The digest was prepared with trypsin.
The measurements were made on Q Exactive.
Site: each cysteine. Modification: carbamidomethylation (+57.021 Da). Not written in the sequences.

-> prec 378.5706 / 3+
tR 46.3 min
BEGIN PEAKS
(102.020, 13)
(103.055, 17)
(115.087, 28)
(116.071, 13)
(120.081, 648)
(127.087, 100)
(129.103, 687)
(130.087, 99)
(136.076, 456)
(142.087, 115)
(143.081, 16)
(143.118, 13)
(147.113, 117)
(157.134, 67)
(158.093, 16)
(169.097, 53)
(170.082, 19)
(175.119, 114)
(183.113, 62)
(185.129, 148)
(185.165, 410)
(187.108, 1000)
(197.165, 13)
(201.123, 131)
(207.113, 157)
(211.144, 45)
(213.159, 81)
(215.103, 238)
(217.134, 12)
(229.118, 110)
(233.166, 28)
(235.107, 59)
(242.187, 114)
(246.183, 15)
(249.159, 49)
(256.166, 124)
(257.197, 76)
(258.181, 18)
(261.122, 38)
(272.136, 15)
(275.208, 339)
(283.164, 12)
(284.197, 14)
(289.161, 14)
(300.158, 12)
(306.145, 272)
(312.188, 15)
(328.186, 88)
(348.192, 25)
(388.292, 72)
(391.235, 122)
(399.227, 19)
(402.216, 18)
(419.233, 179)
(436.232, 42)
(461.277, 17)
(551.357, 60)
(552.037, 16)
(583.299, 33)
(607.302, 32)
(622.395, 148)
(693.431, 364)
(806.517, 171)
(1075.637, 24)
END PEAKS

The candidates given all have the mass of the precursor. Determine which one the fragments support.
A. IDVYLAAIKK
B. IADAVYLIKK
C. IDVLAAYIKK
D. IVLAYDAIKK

Result: C, IDVLAAYIKK.

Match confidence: firm
Interpreted peaks: 129.10 = y1-H2O, 130.09 = y1-NH3, 136.08 = imm. Y, 147.11 = y1, 201.12 = a2, 229.12 = b2, 256.17 = int. LAA, 257.20 = y2-H2O, 258.18 = y2-NH3, 275.21 = y2, 284.20 = int. VLA, 306.15 = int. AAY, 328.19 = b3, 348.19 = int. AYI, 388.29 = y3, 399.23 = int. DVLA, 419.23 = int. LAAY, 551.36 = y4, 622.40 = y5, 693.43 = y6, 806.52 = y7